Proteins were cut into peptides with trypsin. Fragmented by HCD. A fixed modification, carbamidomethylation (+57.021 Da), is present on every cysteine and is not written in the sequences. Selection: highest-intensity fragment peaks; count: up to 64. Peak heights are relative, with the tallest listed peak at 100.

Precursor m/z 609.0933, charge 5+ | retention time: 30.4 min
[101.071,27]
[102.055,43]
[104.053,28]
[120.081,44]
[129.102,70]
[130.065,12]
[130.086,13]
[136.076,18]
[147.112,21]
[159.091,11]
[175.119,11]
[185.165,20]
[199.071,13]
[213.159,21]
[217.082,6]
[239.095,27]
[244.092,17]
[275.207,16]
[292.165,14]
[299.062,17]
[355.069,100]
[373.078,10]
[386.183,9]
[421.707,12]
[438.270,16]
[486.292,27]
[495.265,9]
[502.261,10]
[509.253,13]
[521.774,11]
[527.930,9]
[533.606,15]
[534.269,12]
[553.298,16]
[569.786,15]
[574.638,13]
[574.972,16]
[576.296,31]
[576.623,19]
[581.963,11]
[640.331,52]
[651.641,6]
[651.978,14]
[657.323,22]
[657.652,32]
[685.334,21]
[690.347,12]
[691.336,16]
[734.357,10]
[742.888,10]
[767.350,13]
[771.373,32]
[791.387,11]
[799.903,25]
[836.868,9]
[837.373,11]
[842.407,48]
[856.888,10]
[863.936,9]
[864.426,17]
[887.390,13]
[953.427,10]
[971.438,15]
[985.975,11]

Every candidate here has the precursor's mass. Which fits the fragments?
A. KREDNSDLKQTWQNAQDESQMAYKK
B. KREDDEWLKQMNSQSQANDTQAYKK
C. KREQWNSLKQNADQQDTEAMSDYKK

Best fit: C
In terms of matched b and y ions, the counts are 5 for A, 5 for B and 17 for C.

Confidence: 99%
Explained peaks: 129.102 (y1-H2O); 640.331 (y5); 842.407 (y7); 102.055 (imm E); 771.373 (y6); 657.652 (b16+++ M+1); 576.296 (b14+++); 104.053 (imm M); 101.071 (imm Q); 799.903 (b13++); 657.323 (b16+++); 147.112 (y1); 136.076 (imm Y); 438.270 (y3); 553.298 (y4); 275.207 (y2); 533.606 (b13+++); 971.438 (y8); 130.086 (y1-NH3); 421.707 (y7++); 791.387 (b13-NH3++); 159.091 (imm W); 521.774 (b8++); 953.427 (y8-H2O); 386.183 (y6++); 495.265 (b12+++); 863.936 (b14++)